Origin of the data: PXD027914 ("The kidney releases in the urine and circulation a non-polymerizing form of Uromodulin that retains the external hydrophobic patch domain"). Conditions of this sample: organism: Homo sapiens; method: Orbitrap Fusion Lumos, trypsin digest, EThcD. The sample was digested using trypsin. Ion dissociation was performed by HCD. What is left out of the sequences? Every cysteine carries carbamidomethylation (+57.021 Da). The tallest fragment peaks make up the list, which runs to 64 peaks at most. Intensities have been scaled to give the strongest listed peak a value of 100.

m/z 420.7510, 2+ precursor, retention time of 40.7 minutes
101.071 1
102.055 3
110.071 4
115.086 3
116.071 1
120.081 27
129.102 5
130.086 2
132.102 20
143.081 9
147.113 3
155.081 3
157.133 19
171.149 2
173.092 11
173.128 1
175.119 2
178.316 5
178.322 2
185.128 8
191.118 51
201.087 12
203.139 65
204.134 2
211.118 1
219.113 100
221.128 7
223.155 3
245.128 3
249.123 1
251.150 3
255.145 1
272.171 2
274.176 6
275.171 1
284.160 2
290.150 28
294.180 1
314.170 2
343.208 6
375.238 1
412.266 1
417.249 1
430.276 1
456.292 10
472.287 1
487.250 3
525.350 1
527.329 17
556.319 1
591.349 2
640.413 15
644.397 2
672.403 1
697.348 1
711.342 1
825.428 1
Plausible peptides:
#1 AELALARP	near certain, 99%
Molecular formula: C37H65N11O11
Error: +1.1 ppm
Explained intensity: 16%
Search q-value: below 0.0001
Identified fragments: E immonium 102.055, y(1) 116.071, a(2) 173.092, b(2) 201.087, y(2)-NH3 255.145, y(2) 272.171, b(3) 314.170, y(3) 343.208, y(4) 456.292, y(5) 527.329, y(6) 640.413